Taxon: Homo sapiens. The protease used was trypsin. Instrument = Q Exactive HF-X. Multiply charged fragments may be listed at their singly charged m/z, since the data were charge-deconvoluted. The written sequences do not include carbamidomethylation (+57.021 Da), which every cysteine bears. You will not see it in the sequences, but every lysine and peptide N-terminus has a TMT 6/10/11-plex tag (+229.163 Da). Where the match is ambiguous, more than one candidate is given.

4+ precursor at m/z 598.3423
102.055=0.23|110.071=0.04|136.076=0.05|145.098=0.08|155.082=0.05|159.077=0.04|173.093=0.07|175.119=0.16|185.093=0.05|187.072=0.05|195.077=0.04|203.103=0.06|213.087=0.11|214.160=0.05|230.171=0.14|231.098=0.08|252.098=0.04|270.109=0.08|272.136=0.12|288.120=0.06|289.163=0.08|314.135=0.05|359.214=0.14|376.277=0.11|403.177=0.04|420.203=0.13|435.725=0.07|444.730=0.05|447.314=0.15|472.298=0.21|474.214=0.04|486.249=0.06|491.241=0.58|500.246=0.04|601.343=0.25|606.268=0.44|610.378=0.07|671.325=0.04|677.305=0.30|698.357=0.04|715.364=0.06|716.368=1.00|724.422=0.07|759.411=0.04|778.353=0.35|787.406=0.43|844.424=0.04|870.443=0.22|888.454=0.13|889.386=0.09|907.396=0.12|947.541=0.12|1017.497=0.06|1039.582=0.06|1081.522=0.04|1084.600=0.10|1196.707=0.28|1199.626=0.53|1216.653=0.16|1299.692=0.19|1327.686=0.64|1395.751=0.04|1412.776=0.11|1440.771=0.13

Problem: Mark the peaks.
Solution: 376.277 is y1 +K | 447.314 is y2 +A | 610.378 is y3 +Y | 724.422 is y4 +N | 947.541 is b4 | 1084.600 is b5 +H | 1199.626 is b6 +D | 1327.686 is b7 +Q | 1440.771 is b8 +L | 1299.692 is a7 | 1412.776 is a8 | 102.055 is immonium E | 110.071 is immonium H | 136.076 is immonium Y | 230.171 is whole tag

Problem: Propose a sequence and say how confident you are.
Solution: CKAEHDQLLLNYAK
Reliability: almost certain
Next best: nothing close

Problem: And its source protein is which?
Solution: Lamin-B1 (LMNB1, P20700), residues 110 to 123.